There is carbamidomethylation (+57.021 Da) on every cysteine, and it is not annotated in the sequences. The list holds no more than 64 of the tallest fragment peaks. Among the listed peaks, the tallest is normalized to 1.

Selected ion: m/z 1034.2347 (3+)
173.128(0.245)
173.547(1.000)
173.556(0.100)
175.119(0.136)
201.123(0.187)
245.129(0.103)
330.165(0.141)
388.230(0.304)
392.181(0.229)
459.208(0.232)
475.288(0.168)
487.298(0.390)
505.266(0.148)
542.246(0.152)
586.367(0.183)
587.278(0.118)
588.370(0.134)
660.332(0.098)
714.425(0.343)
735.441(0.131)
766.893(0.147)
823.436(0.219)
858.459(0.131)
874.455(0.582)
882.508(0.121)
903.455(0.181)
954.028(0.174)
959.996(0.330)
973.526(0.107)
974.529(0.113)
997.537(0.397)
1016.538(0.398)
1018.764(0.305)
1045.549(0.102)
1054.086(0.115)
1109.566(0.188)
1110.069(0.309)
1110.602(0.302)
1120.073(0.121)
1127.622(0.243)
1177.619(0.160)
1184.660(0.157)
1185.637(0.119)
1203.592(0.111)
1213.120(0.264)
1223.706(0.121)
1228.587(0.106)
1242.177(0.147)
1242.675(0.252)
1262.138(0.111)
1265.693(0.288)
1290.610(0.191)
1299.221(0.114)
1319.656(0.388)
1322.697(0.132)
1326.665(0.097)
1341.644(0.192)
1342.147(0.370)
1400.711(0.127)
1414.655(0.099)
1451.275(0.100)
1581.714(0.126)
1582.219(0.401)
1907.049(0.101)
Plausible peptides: {"LYDIILQNLVELLQLPGLEEDRTFQK": "weak"}
Observed mass: 3099.682 Da
Marked peaks:
173.128(0.245) <unknown>
173.547(1.000) <unknown>
173.556(0.100) <unknown>
175.119(0.136) <unknown>
201.123(0.187) <unknown>
245.129(0.103) <unknown>
330.165(0.141) <unknown>
388.230(0.304) <unknown>
392.181(0.229) <b(3)>
459.208(0.232) <unknown>
475.288(0.168) <unknown>
487.298(0.390) <unknown>
505.266(0.148) <b(4)>
542.246(0.152) <unknown>
586.367(0.183) <unknown>
587.278(0.118) <unknown>
588.370(0.134) <unknown>
660.332(0.098) <y(11)++>
714.425(0.343) <unknown>
735.441(0.131) <unknown>
766.893(0.147) <unknown>
823.436(0.219) <unknown>
858.459(0.131) <unknown>
874.455(0.582) <unknown>
882.508(0.121) <unknown>
903.455(0.181) <unknown>
954.028(0.174) <unknown>
959.996(0.330) <unknown>
973.526(0.107) <b(8)>
974.529(0.113) <b(8) isotope>
997.537(0.397) <unknown>
1016.538(0.398) <unknown>
1018.764(0.305) <unknown>
1045.549(0.102) <unknown>
1054.086(0.115) <unknown>
1109.566(0.188) <unknown>
1110.069(0.309) <unknown>
1110.602(0.302) <unknown>
1120.073(0.121) <unknown>
1127.622(0.243) <unknown>
1177.619(0.160) <unknown>
1184.660(0.157) <unknown>
1185.637(0.119) <y(20)++>
1203.592(0.111) <unknown>
1213.120(0.264) <unknown>
1223.706(0.121) <unknown>
1228.587(0.106) <unknown>
1242.177(0.147) <y(21)++>
1242.675(0.252) <y(21)++ isotope>
1262.138(0.111) <unknown>
1265.693(0.288) <unknown>
1290.610(0.191) <unknown>
1299.221(0.114) <unknown>
1319.656(0.388) <y(11)>
1322.697(0.132) <unknown>
1326.665(0.097) <unknown>
1341.644(0.192) <unknown>
1342.147(0.370) <unknown>
1400.711(0.127) <unknown>
1414.655(0.099) <unknown>
1451.275(0.100) <unknown>
1581.714(0.126) <unknown>
1582.219(0.401) <unknown>
1907.049(0.101) <unknown>

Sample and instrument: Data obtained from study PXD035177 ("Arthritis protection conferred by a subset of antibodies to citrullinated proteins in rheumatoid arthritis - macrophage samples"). Species sampled: Mus musculus. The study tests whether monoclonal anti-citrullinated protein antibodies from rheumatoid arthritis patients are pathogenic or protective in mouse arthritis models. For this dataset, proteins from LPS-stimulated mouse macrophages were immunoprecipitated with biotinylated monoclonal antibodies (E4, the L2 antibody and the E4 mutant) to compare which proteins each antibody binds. Sample details: material: macrophage protein extract; treatment: LPS stimulation overnight; dose: 500 ng/ml LPS; extract: immunoprecipitation with biotinylated monoclonal antibody. Proteins were proteolysed with trypsin. Instrument: Orbitrap Fusion Lumos, HCD.